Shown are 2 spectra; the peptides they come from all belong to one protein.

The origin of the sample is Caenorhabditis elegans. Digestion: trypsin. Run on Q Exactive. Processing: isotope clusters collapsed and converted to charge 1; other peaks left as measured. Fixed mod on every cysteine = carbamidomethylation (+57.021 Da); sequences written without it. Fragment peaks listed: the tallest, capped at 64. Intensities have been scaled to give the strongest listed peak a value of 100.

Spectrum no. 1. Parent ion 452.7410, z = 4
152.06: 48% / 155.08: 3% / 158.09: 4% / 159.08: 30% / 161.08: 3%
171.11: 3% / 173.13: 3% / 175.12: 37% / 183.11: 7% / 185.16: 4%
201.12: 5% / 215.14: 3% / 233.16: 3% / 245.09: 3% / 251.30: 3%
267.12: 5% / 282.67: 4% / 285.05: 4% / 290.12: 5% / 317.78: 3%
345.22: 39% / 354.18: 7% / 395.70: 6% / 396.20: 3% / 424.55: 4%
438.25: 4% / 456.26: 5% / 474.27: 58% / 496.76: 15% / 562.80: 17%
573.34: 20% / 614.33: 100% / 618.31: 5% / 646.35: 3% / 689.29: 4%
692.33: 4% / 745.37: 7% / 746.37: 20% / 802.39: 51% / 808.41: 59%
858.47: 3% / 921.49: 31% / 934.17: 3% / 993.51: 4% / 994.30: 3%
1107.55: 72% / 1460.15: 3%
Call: LRGQHDTLADQVEGLR
Estimated probability: 0.99
Other contenders: none close
Annotated peaks:
  175.12 y1
  345.22 y3
  474.27 y4
  573.34 y5
  354.18 b6++
  808.41 b7
  921.49 b8
  496.76 b9++
  1107.55 b10
  618.31 b11++
  158.09 y1-NH3
  456.26 y4-H2O
  438.25 b4-NH3
  395.70 b7-H2O++
  396.20 b7-NH3++
  171.11 int. GL
  215.14 int. TL

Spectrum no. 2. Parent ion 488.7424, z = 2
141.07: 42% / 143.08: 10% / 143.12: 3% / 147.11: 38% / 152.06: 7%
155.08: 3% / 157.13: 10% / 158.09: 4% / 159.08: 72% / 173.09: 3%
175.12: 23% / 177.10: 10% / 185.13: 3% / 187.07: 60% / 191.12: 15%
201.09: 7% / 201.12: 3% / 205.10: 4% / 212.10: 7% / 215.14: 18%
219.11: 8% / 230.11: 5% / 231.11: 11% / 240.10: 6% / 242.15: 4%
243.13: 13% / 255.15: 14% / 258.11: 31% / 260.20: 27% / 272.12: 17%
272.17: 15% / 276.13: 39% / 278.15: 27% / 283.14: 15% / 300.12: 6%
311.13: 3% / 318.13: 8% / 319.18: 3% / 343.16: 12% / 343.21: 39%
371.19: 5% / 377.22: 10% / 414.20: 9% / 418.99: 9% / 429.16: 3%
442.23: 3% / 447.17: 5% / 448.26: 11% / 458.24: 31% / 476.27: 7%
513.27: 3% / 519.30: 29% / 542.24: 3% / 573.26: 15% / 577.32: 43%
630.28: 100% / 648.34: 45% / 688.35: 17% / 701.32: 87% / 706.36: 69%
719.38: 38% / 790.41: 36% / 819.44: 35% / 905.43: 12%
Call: ADAAEAAVMK
Estimated probability: 0.99
Other contenders: none close
Annotated peaks:
  147.11 y1
  278.15 y2
  377.22 y3
  448.26 y4
  519.30 y5
  648.34 y6
  719.38 y7
  790.41 y8
  187.07 b2
  258.11 b3
  240.10 b3-H2O
  311.13 b4-H2O
  159.08 a2
  230.11 a3
  242.15 int. AAV
  272.12 int. AAE
  343.16 int. AAEA
  371.19 int. EAAV

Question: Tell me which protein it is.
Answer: Myosin-2 (myo-2, P12845).